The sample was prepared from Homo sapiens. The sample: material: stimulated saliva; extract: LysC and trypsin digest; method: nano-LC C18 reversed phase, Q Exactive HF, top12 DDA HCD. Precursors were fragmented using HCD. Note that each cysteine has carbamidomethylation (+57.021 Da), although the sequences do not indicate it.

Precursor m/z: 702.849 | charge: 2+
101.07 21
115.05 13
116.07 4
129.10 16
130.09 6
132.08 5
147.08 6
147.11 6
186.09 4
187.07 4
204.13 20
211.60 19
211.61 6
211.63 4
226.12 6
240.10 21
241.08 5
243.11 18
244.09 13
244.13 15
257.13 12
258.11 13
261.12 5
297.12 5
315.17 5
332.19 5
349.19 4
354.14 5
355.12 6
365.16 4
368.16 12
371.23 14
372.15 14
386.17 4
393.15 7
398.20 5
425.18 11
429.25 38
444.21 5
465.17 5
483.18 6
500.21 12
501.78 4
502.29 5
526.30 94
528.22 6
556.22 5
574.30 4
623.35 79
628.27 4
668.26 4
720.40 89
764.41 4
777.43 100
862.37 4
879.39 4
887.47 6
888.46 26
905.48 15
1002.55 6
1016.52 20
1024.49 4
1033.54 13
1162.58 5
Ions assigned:
101.07,immonium Q
115.05,b2
129.10,y1-H2O
130.09,y1-NH3
147.11,y1
186.09,internal-GQ
204.13,y2
226.12,internal-PQ
243.11,b3
257.13,internal-QQ
258.11,internal-QQ[+0.9840]
315.17,y3-NH3
332.19,y3
349.19,internal-GPPP
354.14,b4-H2O
355.12,b4-NH3
372.15,b4
386.17,internal-QQ[+0.9840]Q
429.25,y4
483.18,b5-NH3
500.21,b5
526.30,y5
574.30,internal-PPPPQG
623.35,y6
628.27,b6
668.26,b7-NH3
720.40,y7
777.43,y8
862.37,b9-NH3
879.39,b9
888.46,y9-NH3
905.48,y9
1016.52,y10-NH3
1033.54,y10
1162.58,y11
Proposed peptides:
* GGQQ[+0.9840]QQGPPPPQGK (more likely than not)
* GGQ[+0.9840]QQQGPPPPQGK (less likely)
Positional isomers that this scan does not fully resolve.
Species: Homo sapiens